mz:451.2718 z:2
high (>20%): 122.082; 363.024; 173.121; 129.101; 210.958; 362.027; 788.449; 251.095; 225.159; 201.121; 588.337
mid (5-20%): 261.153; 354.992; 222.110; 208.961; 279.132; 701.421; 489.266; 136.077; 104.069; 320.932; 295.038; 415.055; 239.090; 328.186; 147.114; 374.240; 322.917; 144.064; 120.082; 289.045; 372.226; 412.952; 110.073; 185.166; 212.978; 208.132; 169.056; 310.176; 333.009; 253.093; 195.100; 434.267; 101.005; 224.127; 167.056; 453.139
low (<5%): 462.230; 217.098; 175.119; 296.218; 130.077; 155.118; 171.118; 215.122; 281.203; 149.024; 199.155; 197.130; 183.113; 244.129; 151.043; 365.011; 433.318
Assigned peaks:
y1: 147.114
y2: 261.153
y3: 374.240
y4: 489.266
y5: 588.337
y6: 701.421
y7: 788.449
b2: 201.121
y1-H2O: 129.101
y2-NH3: 244.129
b2-H2O: 183.113
Candidate: LSLVDLNK - 99%
PTMs: none
Explained intensity: 21%
Backbone bonds with an ion: 7 of 7
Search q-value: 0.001
Stretches of unproven order: none

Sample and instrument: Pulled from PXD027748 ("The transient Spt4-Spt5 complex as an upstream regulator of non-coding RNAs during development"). organism=Paramecium tetraurelia. Conditions of this sample: material: whole-cell extract; time: beginning of sexual cycle (meiosis); medium: WGP medium, then starved; extract: anti-FLAG immunoprecipitate. Cleaved with trypsin. Source instrument: Q Exactive.